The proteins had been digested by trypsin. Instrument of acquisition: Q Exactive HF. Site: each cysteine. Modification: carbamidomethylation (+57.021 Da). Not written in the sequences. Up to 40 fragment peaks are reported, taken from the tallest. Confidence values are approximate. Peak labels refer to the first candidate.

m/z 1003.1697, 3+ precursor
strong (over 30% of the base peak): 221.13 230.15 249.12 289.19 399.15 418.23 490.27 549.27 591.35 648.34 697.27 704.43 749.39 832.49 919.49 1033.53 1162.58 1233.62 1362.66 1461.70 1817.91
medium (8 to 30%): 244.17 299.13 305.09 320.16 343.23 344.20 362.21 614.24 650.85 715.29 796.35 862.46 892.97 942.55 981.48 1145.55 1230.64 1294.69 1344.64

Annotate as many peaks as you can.
221.13 → internal-TF-CO
230.15 → b(2)
249.12 → internal-TF
289.19 → y(3)
343.23 → b(3)
344.20 → internal-ITF-H2O
362.21 → internal-ITF
399.15 → internal-PDGE
418.23 → y(4)
549.27 → y(5)
591.35 → b(5)
614.24 → internal-PDGESQ
648.34 → y(6)
704.43 → b(6)
749.39 → y(7)
832.49 → b(7)
862.46 → y(8)
919.49 → y(9)
1033.53 → y(10)
1145.55 → y(11)-NH3
1162.58 → y(11)
1230.64 → b(11)
1233.62 → y(12)
1344.64 → y(13)-H2O
1362.66 → y(13)

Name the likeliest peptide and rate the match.
TKITFIQPDGESQTVEAENGLTVMEAAK (confidence 99%)